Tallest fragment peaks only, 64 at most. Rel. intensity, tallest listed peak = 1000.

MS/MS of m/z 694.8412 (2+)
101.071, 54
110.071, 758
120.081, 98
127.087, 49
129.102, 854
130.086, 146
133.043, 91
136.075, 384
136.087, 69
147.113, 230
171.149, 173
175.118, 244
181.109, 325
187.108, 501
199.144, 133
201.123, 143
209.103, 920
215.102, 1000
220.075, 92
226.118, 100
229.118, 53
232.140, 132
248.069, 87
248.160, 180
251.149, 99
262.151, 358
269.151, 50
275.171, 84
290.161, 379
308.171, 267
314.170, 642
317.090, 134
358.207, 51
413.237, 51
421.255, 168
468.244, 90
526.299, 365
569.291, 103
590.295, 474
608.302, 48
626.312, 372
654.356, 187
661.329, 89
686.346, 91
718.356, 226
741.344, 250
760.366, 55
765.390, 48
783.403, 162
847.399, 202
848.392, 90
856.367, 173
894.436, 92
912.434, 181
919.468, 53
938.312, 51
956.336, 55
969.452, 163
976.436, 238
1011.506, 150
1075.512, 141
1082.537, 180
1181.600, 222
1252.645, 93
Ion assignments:
y1 +K	147.113
y3 +GA	275.171
y6 +PAM[Oxidation]	590.295
y7 +A	661.329
y8 +G	718.356
y9 +E	847.399
y10 +E	976.436
y11 +V	1075.512
b2 +DV	215.102
b3 +V	314.170
b4 +V	413.237
y1-H2O	129.102
y1-NH3	130.086
y2-NH3	201.123
y4-CH4SO	358.207
y6-CH4SO	526.299
y8-CH4SO	654.356
y9-CH4SO	783.403
y10-CH4SO	912.434
y11-CH4SO	1011.506
a2	187.108
internal GAP	226.118
Candidate peptides:
1. DVVVEEGAPAM[Oxidation]GAK [firm]
Modifications: oxidation on M11
Calculated monoisotopic mass: 1387.6653 Da
Precursor error: +1.8 ppm
Matched intensity: 45%
Cleavages seen: 9 of 13
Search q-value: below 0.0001
Protein match: proline--tRNA ligase (DPMN_099582, A0A9D4LEA6)
Position in protein: 141-154
Species: Dreissena polymorpha
Observed mass: 1387.668 Da
Residues whose order the peaks leave open: D1-V2, P9-M11, G12-A13

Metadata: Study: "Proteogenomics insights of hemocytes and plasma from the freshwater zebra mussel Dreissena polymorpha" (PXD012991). The sample analysed here came from Dreissena polymorpha. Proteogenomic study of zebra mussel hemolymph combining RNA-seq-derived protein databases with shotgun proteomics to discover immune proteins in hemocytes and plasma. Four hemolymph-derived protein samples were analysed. The sample was digested using trypsin. Acquired on Q Exactive.